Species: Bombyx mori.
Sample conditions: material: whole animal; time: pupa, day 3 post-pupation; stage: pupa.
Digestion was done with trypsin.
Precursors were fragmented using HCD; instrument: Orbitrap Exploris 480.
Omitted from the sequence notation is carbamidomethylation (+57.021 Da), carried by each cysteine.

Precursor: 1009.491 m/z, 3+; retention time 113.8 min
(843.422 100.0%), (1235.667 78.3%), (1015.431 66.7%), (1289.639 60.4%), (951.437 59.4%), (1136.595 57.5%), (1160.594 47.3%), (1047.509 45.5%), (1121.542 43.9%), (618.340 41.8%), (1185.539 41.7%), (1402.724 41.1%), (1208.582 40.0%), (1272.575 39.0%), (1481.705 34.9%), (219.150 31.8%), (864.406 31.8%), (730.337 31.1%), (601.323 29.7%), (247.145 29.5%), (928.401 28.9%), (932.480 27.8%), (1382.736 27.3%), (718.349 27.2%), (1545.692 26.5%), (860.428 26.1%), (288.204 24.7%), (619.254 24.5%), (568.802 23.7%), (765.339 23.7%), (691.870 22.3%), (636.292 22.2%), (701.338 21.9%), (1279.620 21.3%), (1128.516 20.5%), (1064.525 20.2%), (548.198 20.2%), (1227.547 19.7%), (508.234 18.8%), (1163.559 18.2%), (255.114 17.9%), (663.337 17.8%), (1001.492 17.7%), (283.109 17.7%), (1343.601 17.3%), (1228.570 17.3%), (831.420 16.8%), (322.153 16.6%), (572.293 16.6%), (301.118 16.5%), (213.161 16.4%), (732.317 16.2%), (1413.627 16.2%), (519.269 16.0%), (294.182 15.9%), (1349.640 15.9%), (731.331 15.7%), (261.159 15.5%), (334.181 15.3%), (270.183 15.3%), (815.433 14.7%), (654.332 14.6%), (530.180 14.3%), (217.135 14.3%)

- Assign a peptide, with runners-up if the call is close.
  SVFQMHLPPVVFVSDASGLSYEQWM(+15.99)R
Probability: 99%
Not ruled out: none found

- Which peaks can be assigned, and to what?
  219.150 -> int. VF-CO; 247.145 -> int. VF; 294.182 -> int. PPV; 322.153 -> y2; 334.181 -> b3; 508.234 -> y3; 519.269 -> b9^2+; 568.802 -> b10^2+; 572.293 -> y4-CH4SO; 618.340 -> b11^2+; 636.292 -> y4; 691.870 -> b12^2+; 701.338 -> y5-CH4SO; 730.337 -> b6; 765.339 -> y5; 843.422 -> b7; 864.406 -> y6-CH4SO; 928.401 -> y6; 951.437 -> y7-CH4SO; 1015.431 -> y7; 1064.525 -> y8-CH4SO; 1121.542 -> y9-CH4SO; 1128.516 -> y8; 1136.595 -> b10; 1185.539 -> y9; 1208.582 -> y21-H2O^2+; 1235.667 -> b11; 1272.575 -> y10; 1279.620 -> y11-CH4SO; 1343.601 -> y11; 1382.736 -> b12

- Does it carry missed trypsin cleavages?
  No missed cleavages.

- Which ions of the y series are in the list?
  y2, y3, y4, y5, y6, y7, y8, y9, y10 and y11.